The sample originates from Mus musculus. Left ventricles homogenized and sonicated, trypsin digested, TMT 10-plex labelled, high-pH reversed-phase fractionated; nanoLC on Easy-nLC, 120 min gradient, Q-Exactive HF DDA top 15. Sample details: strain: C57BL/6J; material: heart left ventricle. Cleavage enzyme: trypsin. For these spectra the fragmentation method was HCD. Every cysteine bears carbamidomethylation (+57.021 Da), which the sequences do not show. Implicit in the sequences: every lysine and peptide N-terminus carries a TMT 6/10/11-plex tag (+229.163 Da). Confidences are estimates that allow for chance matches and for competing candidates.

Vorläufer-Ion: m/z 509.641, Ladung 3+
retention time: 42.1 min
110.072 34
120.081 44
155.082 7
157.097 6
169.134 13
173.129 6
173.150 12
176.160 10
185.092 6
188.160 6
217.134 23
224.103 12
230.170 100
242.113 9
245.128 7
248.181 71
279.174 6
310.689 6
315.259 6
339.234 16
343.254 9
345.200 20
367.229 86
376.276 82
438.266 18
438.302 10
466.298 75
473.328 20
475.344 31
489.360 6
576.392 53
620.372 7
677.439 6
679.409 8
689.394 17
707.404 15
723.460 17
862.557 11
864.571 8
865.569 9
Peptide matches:
- HVPGSPFTVK | 99%
Calculated mass: 1525.9022 Da | Explained intensity: 76% | Bonds covered: 8 of 9 | Observed mass: 1525.901 Da
Matched peaks:
110.072 34 imm(H)
120.081 44 imm(F)
155.082 7 internal-PG
157.097 6 internal-SP-CO
169.134 13 n/a
173.129 6 n/a
173.150 12 n/a
176.160 10 n/a
185.092 6 internal-SP
188.160 6 n/a
217.134 23 internal-PF-CO
224.103 12 internal-PGS-H2O
230.170 100 whole tag
242.113 9 internal-PGS
245.128 7 internal-PF
248.181 71 n/a
279.174 6 n/a
310.689 6 b4++
315.259 6 n/a
339.234 16 a1
343.254 9 n/a
345.200 20 b5-H2O++
367.229 86 b1
376.276 82 y1
438.266 18 n/a
438.302 10 a2
466.298 75 b2
473.328 20 n/a
475.344 31 y2
489.360 6 n/a
576.392 53 y3
620.372 7 b4
677.439 6 n/a
679.409 8 a5
689.394 17 b5-H2O
707.404 15 b5
723.460 17 y4
862.557 11 n/a
864.571 8 n/a
865.569 9 n/a